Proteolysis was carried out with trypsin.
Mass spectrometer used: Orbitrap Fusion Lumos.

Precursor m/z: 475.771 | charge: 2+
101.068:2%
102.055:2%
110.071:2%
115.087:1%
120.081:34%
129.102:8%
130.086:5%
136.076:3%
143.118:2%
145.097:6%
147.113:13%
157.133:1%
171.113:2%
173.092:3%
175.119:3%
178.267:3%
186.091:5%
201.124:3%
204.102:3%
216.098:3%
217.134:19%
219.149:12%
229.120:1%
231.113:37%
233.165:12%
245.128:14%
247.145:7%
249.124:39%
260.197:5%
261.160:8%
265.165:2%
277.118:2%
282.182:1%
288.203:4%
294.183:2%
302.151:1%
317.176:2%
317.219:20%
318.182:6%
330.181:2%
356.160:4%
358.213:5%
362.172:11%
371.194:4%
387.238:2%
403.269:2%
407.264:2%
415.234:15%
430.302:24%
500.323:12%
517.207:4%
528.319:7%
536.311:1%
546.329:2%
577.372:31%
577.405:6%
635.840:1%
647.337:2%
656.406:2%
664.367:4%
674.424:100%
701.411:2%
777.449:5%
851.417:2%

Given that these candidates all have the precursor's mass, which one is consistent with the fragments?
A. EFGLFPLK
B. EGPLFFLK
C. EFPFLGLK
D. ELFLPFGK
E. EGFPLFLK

C, sequence EFPFLGLK. Matched b and y ion counts: 4 for A, 3 for B, 7 for C, 1 for D and 3 for E.

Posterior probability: 99%
Fragment matches: 102.055 [a1], 120.081 [imm. F], 129.102 [y1-18], 130.086 [y1-17], 143.118 [int(LG-28)], 147.113 [y1], 171.113 [int(LG)], 217.134 [int(FP-28)], 233.165 [int(FL-28)], 245.128 [int(FP)], 249.124 [a2], 260.197 [y2], 261.160 [int(FL)], 277.118 [b2], 317.219 [y3], 318.182 [int(FLG)], 356.160 [b3-18], 358.213 [int(PFL)], 415.234 [int(PFLG)], 430.302 [y4], 528.319 [int(PFLGL)], 577.372 [y5], 674.424 [y6]